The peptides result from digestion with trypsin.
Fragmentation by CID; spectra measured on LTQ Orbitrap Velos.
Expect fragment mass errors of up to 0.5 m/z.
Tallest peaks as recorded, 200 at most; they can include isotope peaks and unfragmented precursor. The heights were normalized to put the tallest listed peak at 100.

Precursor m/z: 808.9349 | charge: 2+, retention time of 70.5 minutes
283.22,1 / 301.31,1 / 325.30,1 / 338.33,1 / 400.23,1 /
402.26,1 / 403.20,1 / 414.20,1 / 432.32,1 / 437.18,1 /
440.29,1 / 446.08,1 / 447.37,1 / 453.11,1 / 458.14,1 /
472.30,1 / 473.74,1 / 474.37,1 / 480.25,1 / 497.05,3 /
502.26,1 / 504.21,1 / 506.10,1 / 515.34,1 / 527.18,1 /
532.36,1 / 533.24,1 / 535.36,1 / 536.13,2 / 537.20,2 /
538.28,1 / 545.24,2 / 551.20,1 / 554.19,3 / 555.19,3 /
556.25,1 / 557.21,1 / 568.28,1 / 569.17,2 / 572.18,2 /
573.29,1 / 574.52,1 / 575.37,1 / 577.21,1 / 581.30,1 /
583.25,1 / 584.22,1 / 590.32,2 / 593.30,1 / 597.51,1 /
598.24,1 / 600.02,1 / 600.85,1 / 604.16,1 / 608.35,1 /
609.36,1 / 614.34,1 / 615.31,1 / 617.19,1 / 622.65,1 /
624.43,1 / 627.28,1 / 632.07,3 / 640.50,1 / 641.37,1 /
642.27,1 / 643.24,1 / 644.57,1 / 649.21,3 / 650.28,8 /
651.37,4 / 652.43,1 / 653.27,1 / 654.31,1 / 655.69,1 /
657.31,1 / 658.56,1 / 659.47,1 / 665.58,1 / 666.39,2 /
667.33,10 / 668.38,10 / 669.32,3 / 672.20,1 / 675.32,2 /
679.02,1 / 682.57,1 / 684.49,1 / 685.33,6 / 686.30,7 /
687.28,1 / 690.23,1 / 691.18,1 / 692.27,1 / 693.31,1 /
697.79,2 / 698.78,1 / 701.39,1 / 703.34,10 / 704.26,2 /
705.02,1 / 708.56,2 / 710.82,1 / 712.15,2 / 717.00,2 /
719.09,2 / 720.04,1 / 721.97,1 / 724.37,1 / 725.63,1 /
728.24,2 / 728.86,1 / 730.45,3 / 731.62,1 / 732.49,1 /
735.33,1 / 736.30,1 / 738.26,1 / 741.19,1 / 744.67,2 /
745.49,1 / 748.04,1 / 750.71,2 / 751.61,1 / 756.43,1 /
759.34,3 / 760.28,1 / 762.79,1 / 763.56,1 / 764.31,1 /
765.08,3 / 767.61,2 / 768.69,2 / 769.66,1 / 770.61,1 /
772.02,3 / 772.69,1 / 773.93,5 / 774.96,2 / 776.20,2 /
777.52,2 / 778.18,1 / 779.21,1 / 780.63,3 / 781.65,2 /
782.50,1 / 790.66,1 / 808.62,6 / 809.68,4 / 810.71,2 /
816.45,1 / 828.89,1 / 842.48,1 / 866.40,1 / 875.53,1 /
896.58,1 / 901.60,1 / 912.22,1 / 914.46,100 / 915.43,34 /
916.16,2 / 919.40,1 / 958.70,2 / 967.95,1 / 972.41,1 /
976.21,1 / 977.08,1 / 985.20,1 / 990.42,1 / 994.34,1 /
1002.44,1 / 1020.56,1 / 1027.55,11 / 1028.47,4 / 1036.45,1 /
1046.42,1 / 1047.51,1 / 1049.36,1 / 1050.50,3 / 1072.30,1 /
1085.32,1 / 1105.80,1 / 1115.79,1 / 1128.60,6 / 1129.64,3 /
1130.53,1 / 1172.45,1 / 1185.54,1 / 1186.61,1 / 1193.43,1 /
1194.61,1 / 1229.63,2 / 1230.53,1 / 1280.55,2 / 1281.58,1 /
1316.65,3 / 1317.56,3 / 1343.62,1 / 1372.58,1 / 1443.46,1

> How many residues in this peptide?
Its length is 16 residues.

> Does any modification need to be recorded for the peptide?
The answer is no.

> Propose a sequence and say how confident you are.
- SNVSTTLPSGQLSAVR - near certain

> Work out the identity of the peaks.
545.24 y5
730.45 y7
914.46 y9
1027.55 y10
1128.60 y11
1229.63 y12
1316.65 y13
703.34 b7
685.33 b7-H2O
686.30 b7-NH3
687.28 b7-NH3 13C
704.26 b7 13C
731.62 y7 13C
915.43 y9 13C
1028.47 y10 13C
1129.64 y11 13C
1230.53 y12 13C

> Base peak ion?
The peak at m/z 914.46 is assigned to y9, which represents the last 9 residues (PSGQLSAVR), charge 1+.

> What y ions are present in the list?
y5, y7, y9, y10, y11, y12 and y13.